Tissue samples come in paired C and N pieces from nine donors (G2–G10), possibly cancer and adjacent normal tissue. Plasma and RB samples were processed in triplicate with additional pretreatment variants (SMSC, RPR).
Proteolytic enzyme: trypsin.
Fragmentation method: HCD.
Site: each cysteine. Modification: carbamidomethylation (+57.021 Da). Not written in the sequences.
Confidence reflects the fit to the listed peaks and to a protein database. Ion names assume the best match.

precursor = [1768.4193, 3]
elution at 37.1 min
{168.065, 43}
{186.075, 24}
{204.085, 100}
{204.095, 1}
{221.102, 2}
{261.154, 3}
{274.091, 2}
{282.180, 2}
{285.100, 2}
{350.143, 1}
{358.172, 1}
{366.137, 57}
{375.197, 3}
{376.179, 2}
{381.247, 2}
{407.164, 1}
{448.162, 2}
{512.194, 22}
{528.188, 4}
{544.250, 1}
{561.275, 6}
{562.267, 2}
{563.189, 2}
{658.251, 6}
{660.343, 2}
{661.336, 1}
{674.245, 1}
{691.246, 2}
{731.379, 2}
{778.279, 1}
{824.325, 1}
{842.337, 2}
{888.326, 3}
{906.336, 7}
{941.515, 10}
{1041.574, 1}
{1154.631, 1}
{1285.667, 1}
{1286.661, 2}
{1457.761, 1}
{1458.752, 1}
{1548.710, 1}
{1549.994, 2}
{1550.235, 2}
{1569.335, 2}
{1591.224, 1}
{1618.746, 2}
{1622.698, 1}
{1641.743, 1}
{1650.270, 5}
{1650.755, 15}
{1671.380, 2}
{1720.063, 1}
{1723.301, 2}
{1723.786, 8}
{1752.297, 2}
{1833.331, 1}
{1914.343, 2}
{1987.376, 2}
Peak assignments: none
Matches: no confident match
Neutral mass: 5302.236 Da